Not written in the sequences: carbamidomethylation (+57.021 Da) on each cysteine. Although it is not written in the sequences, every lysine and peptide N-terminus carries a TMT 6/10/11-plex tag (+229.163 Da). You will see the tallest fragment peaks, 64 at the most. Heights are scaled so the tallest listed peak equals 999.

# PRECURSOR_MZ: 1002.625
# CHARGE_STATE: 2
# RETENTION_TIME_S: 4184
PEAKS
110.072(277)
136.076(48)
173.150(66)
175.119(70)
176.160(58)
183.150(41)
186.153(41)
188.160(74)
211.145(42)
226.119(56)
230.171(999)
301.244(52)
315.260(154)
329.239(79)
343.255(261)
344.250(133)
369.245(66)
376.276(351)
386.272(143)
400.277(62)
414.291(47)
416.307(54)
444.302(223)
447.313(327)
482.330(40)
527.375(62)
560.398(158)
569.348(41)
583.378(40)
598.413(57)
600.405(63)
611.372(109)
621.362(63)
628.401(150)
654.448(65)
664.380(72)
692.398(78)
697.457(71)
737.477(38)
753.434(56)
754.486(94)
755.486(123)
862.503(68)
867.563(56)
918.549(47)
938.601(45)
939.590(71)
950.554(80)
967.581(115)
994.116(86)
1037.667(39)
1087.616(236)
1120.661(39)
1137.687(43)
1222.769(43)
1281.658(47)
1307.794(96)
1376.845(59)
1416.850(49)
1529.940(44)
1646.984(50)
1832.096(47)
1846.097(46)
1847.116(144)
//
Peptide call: RIEPLEVALGHLAK - 0.99
Modifications: only the fixed ones | Matched intensity: 53% | Cleavages seen: 10 of 13 | Measured neutral mass: 2003.235 Da | Order not fixed by the main ion series: I2-E3, P4-E6
Peak assignments: imm. H = 110.072, tag ion = 230.171, y1+ = 376.276, b1+ = 386.272, y2+ = 447.313, b2-NH3+ = 482.330, y3+ = 560.398, b8++ = 569.348, a3+ = 600.405, b3-NH3+ = 611.372, b3+ = 628.401, y4+ = 697.457, y5+ = 754.486, y6+ = 867.563, y7+ = 938.601, a6+ = 939.590, b6-NH3+ = 950.554, b6+ = 967.581, precursor-NH3++ = 994.116, y8+ = 1037.667, b8-NH3+ = 1120.661, b8+ = 1137.687, b10+ = 1307.794, y11+ = 1376.845

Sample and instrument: Biological source: Mus musculus. The sample: material: skeletal muscle. Digestion enzyme: trypsin. The measurements were made on Q Exactive HF.